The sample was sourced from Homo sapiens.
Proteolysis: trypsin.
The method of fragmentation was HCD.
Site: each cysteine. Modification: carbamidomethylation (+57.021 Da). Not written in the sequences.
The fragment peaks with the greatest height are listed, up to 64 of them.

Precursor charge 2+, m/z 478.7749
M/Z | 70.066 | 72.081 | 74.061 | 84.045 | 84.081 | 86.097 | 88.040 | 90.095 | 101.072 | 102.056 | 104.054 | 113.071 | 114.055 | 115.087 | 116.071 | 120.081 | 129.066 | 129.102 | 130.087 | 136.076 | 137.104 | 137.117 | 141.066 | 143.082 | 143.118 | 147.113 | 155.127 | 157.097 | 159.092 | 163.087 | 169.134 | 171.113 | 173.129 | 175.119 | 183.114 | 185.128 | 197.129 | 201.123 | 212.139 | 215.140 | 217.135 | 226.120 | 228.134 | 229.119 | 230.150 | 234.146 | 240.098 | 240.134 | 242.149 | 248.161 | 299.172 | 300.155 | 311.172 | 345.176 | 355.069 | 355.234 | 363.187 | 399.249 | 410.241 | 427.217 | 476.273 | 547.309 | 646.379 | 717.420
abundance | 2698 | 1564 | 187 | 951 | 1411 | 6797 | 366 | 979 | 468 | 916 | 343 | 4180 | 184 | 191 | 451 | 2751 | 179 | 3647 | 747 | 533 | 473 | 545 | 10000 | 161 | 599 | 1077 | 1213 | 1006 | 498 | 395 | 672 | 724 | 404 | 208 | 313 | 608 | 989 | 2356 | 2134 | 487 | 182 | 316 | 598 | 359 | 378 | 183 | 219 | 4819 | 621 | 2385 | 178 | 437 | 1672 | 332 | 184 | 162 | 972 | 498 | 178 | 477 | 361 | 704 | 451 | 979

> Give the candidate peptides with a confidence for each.
  [Carbamyl]-PVAVALDTK (prob. 99%)

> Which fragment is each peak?
immonium P = 70.07, immonium V = 72.08, immonium T = 74.06, immonium K-17 = 84.08, immonium L/I = 86.10, immonium D = 88.04, a1 = 113.07, y1-18 = 129.10, y1-17 = 130.09, b1 = 141.07, internal VA-28 = 143.12, y1 = 147.11, internal VA = 171.11, internal AL = 185.13, internal LD-28 = 201.12, a2 = 212.14, internal LD = 229.12, y2-18 = 230.15, b2 = 240.13, internal AVA = 242.15, y2 = 248.16, internal ALD = 300.16, b3 = 311.17, y3-18 = 345.18, internal AVAL = 355.23, y3 = 363.19, b4 = 410.24, y4 = 476.27, y5 = 547.31, y6 = 646.38, y7 = 717.42

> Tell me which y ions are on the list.
y1, y2, y3, y4, y5, y6 and y7.

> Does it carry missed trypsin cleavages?
No site was missed.

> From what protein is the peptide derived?
Pyruvate kinase PKM (PKM, P14618), residues 107 to 115.